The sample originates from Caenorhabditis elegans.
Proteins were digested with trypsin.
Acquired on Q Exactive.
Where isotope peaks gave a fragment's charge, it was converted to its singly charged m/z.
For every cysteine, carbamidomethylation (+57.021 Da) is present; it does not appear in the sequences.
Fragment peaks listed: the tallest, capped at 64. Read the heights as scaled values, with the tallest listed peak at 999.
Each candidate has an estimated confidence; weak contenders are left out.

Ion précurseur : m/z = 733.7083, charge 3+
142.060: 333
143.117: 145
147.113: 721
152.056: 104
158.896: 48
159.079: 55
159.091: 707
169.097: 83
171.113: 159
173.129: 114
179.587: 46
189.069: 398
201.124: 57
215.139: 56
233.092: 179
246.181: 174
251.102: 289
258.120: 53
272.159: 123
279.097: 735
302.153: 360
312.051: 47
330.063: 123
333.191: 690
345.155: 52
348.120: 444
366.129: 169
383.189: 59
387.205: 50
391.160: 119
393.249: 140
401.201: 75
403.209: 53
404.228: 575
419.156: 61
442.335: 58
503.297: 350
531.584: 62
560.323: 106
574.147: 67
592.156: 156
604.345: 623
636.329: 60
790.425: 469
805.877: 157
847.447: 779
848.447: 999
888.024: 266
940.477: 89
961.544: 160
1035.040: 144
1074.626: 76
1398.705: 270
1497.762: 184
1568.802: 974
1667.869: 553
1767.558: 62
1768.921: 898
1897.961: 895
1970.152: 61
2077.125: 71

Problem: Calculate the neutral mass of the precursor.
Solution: Taking the proton mass 1.00728 off the m/z and then multiplying by 3 gives 2198.103 Da.

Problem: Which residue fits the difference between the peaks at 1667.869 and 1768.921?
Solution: The peaks are 101.052 apart, matching threonine (T) with residue mass 101.048.

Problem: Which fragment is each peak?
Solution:
y1+: 147.113
y2+: 246.181
y3+: 393.249
y12+: 1398.705
y13+: 1497.762
y14+: 1568.802
y15+: 1667.869
y16+: 1768.921
y17+: 1897.961
b2+: 189.069
b3+: 302.153
y17-H2O++: 940.477
internal-TVA: 272.159
internal-GIET: 401.201

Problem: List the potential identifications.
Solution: MGIETVAVFSDADRNSLFVK [99%]

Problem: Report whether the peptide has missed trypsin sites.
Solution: Total missed: 1 (after R14).

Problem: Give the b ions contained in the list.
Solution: b2 and b3.

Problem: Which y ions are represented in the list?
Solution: y1, y2, y3, y12, y13, y14, y15, y16 and y17.

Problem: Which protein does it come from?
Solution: Methylcrotonoyl-CoA carboxylase subunit alpha, mitochondrial (mccc-1, O45430), residues 41 to 60.